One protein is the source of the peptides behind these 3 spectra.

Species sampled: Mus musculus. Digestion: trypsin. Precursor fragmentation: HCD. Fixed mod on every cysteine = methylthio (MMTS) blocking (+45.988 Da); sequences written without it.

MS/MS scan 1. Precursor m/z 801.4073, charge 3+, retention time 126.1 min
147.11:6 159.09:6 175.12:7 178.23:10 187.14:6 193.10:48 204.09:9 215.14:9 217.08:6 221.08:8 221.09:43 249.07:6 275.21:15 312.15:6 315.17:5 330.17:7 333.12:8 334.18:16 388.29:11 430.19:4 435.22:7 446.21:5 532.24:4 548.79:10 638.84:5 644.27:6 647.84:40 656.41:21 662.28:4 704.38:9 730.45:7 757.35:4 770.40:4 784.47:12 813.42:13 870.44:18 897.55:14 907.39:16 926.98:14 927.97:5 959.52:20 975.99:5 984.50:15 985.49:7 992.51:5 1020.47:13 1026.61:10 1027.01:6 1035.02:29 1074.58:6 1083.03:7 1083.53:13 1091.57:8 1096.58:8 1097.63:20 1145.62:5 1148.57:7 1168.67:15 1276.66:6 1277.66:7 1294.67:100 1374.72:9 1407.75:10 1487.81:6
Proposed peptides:
- GYLTDLNSMIPTHGGDINDIKK - 99%
Peak identities: y1 at 147.11, int. LT-CO at 187.14, a2 at 193.10, int. LT at 215.14, int. TD at 217.08, b2 at 221.09, y2 at 275.21, int. LTD-H2O at 312.15, int. LNS at 315.17, int. LTD at 330.17, int. NSM at 333.12, b3 at 334.18, y3 at 388.29, int. DLNS at 430.19, b4 at 435.22, int. LNSM at 446.21, b5-H2O at 532.24, y10++ at 548.79, y12-H2O++ at 638.84, y12++ at 647.84, y13++ at 704.38, y6 at 730.45, y15++ at 813.42, y16++ at 870.44, y17++ at 926.98, y9 at 959.52, y18-NH3++ at 975.99, y18++ at 984.50, y19++ at 1035.02, y20++ at 1091.57, y10 at 1096.58, y12-H2O at 1276.66, y12-NH3 at 1277.66, y12 at 1294.67, y13 at 1407.75

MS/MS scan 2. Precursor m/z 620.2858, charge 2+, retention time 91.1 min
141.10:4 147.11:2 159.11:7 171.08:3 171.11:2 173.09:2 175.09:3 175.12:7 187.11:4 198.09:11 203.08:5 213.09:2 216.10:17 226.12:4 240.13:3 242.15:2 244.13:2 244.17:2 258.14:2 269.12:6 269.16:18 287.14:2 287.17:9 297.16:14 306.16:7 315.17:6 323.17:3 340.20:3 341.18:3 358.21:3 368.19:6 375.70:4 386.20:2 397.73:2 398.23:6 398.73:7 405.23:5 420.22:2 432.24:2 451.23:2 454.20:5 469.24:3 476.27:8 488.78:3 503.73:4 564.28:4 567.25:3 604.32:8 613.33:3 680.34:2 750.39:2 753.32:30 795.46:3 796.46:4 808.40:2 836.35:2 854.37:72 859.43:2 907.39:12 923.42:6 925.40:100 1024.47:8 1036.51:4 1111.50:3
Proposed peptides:
- AGSVATCQAVMR - 99%
Peak identities: int. SV-CO at 159.11, int. VA at 171.11, int. AT at 173.09, y1 at 175.12, int. SV at 187.11, b3-H2O at 198.09, b3 at 216.10, int. GSV-H2O at 226.12, int. SVA-H2O at 240.13, int. GSV at 244.13, int. SVA at 258.14, a4 at 287.17, b4-H2O at 297.16, y2 at 306.16, b4 at 315.17, a5 at 358.21, b5-H2O at 368.19, b5 at 386.20, y3 at 405.23, y8-H2O++ at 454.20, b6-H2O at 469.24, y4 at 476.27, y9-H2O++ at 503.73, y5 at 604.32, y6 at 753.32, y7-H2O at 836.35, y7 at 854.37, y8-H2O at 907.39, y8 at 925.40, y9 at 1024.47, y10 at 1111.50

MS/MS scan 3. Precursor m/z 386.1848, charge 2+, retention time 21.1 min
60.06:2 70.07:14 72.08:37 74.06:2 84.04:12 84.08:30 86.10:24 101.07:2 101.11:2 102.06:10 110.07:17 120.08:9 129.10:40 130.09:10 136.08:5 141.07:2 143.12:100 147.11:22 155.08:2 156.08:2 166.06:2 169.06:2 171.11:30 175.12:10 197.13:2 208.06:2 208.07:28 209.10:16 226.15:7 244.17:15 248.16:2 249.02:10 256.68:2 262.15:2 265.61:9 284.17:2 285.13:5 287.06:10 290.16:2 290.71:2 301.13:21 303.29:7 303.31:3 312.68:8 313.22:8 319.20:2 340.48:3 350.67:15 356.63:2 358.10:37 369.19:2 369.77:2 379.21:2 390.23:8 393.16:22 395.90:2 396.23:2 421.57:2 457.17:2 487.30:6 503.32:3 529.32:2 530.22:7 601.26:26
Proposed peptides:
- AVAHCPK - 99%
Peak identities: imm. P at 70.07, imm. V at 72.08, imm. K-NH3 at 84.08, imm. K at 101.11, imm. H at 110.07, y1-H2O at 129.10, y1-NH3 at 130.09, a2 at 143.12, y1 at 147.11, b2 at 171.11, int. AH at 209.10, y2-H2O at 226.15, y2 at 244.17, y4++ at 265.61, int. HC at 287.06, y5++ at 301.13, y6++ at 350.67, int. AHC at 358.10, b4 at 379.21, y3 at 393.16, int. VAHC at 457.17, y4 at 530.22, y5 at 601.26

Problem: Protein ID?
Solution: Pre-mRNA-processing factor 6 (Prpf6, Q91YR7).

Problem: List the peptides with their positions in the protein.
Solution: GYLTDLNSMIPTHGGDINDIKK (272-293), AGSVATCQAVMR (516-527), AVAHCPK (600-606).

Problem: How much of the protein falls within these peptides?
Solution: Sequence coverage: 41/941 residues, 4%.